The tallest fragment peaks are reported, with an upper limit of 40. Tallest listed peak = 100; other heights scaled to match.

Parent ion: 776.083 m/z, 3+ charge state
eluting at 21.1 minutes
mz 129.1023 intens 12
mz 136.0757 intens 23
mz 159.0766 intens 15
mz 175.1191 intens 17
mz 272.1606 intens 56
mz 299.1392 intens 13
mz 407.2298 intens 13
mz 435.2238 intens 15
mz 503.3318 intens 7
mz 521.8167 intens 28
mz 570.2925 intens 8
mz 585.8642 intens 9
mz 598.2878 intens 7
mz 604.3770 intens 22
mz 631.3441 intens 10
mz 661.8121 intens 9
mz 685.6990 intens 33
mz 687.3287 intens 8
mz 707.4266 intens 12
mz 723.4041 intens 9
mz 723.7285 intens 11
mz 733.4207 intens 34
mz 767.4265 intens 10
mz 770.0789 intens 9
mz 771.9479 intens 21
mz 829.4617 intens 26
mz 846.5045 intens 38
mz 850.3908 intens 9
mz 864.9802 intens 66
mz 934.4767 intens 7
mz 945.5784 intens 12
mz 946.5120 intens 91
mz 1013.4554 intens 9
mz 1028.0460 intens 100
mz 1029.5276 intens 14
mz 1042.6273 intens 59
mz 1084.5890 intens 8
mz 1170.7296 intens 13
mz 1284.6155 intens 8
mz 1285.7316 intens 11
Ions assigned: 175.1191 y1+ | 503.3318 y4+ | 604.3770 y5+ | 733.4207 y6+ | 846.5045 y7+ | 945.5784 y8+ | 1042.6273 y9+ | 521.8167 y9++ | 1170.7296 y10+ | 585.8642 y10++ | 707.4266 y12++ | 771.9479 y13++ | 829.4617 y14++ | 864.9802 y15++ | 946.5120 y16++ | 1028.0460 y17++ | 685.6990 y17+++ | 1084.5890 y18++ | 159.0766 b2+ | 272.1606 b3+ | 435.2238 b4+ | 598.2878 b5+ | 1284.6155 b11+ | 407.2298 a4+ | 570.2925 a5+ | 770.0789 p-H2O+++ | 136.0757 imm. Y
Hits: {"TGIYYADEKDKPVIETSLKR": "confident"}
PTMs: none
Observed mass: 2325.227 Da

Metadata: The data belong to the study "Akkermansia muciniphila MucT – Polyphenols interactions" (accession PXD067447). The sample material stems from Akkermansia muciniphila ATCC BAA-835. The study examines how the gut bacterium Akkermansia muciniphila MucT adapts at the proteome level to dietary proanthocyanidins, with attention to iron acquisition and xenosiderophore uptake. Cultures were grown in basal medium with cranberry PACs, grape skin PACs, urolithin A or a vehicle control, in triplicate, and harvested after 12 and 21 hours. Sample details: strain: MucT (ATCC BAA-835); material: cells; medium: basal medium; treatment: vehicle control; time: 21 h. Cleaved with trypsin. Run on Orbitrap Exploris 480, fragmented with HCD.